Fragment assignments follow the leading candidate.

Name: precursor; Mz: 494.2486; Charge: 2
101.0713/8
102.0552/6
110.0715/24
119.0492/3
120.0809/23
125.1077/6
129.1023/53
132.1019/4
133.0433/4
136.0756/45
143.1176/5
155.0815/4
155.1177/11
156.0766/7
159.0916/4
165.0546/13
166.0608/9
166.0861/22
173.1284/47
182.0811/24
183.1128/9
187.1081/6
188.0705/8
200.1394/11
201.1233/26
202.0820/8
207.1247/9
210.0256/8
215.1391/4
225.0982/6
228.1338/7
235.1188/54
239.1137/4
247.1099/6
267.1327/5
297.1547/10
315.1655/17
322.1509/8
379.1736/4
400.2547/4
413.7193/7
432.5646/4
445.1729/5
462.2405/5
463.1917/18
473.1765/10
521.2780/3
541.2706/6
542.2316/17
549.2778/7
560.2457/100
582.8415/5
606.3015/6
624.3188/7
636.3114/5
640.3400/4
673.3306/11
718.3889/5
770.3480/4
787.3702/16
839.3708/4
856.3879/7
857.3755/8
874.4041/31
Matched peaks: y1 (182.0811) | y4 (463.1917) | y5 (560.2457) | y6 (673.3306) | y7 (787.3702) | y8 (874.4041) | b2 (201.1233) | b3 (315.1655) | y5-H2O (542.2316) | y7-NH3 (770.3480) | y8-H2O (856.3879) | y8-NH3 (857.3755) | b2-H2O (183.1128) | b3-H2O (297.1547) | a2 (173.1284) | NL-CO internal (200.1394) | SN internal (202.0820) | PH-CO internal (207.1247) | HS internal (225.0982) | NL internal (228.1338) | PH internal (235.1188) | PHS internal (322.1509) | PHSG internal (379.1736) | imm H (110.0715) | imm Y (136.0756)
Ranking:
1) LSNLPHSGY	99%
PTMs: none
Elemental formula: C44H66N12O14
Theoretical neutral mass: 986.4821 Da
Mass error: +0.5 ppm
Cleavages seen: 6 of 8
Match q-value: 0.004
From protein: Matrin-3 (MATR3, P43243)
Protein's organism: Homo sapiens

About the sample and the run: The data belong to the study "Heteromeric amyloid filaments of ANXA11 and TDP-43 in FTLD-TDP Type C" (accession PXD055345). The sample originates from Homo sapiens. Sample conditions: material: prefrontal cortex, sarkosyl-insoluble filament extract; clinical group: FTLD-TDP type C; extract: sarkosyl-insoluble, chymotrypsin digest; fraction: 2. Proteolytic enzyme: chymotrypsin. Instrument and fragmentation method: Q Exactive Plus, HCD.